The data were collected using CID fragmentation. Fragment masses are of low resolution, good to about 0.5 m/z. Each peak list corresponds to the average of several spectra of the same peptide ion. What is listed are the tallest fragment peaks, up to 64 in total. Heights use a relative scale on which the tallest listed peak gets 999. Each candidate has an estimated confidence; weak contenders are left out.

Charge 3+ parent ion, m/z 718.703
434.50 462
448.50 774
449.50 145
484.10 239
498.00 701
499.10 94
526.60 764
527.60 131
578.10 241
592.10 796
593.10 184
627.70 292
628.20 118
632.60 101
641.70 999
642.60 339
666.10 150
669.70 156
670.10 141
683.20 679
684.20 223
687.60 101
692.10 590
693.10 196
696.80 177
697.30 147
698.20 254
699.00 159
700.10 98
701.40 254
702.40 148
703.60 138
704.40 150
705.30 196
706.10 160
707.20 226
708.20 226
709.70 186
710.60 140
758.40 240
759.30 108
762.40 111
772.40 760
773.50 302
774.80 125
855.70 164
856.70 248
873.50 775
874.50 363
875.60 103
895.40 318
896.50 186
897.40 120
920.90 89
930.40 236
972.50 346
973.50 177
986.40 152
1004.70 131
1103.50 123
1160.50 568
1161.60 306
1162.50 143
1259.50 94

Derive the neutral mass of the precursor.
2153.087 Da, where the mass equals 3 times (m/z − 1.00728).

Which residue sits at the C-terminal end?
Lysine, symbol K.

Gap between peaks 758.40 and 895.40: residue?
Between the peaks lies a gap of 137.00, matching histidine (H), for which the residue mass is 137.06.

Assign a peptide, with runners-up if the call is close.
RNWLMGHVGMVTPTEQGLK (99%)

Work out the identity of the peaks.
b11²⁺ = 641.70; b10²⁺ = 592.10; y8 = 873.50; b7²⁺ = 448.50; b9²⁺ = 526.60; y7 = 772.40; b8²⁺ = 498.00; b12²⁺ = 692.10; y11 = 1160.50; y8+i = 874.50; y9 = 972.50; b7 = 895.40; y11+i = 1161.60; y7+i = 773.50; b5 = 701.40; b6 = 758.40; b7+i = 896.50; y9+i = 973.50; b15²⁺ = 855.70; b5+i = 702.40; b18²⁺ = 1004.70; y10 = 1103.50; b6+i = 759.30